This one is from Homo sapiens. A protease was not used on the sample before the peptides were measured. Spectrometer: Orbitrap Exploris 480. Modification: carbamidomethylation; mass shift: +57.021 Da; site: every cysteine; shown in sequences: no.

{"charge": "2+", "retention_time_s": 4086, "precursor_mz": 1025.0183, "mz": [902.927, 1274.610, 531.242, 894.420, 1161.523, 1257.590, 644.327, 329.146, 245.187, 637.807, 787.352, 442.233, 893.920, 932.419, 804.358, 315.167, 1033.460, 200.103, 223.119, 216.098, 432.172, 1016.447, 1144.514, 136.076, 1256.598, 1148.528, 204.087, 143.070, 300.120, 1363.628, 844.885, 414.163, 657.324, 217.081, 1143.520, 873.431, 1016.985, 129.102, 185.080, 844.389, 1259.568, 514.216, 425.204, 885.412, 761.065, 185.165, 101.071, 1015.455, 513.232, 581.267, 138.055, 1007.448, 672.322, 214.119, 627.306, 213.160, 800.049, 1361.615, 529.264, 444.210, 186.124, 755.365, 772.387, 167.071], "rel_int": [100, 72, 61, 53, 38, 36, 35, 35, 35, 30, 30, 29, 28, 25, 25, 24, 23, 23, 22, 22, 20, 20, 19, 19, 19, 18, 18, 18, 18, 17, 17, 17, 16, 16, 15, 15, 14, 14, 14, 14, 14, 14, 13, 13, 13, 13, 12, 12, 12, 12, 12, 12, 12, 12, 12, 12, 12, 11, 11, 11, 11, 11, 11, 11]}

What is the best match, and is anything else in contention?
QAELSQM(ox)QTQISETNVIL - firm

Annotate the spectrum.
101.07 [a1], 200.10 [b2], 245.19 [y2], 315.17 [int. TNV], 329.15 [b3], 425.20 [b4-NH3], 432.17 [int. SETN], 442.23 [b4], 444.21 [int. ETNV], 529.26 [b5], 657.32 [b6], 804.36 [b7], 932.42 [b8], 1015.46 [b9-H2O], 1016.45 [b9-NH3], 1033.46 [b9], 1143.52 [b10-H2O], 1144.51 [b10-H2O M+1], 1161.52 [b10], 1256.60 [b11-H2O], 1257.59 [b11-NH3], 1274.61 [b11]

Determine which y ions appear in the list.
y2.

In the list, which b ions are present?
b2, b3, b4, b5, b6, b7, b8, b9, b10 and b11.

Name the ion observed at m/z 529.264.
m/z 529.264 is identified as b5, representing the first 5 residues (QAELS), charge 1+.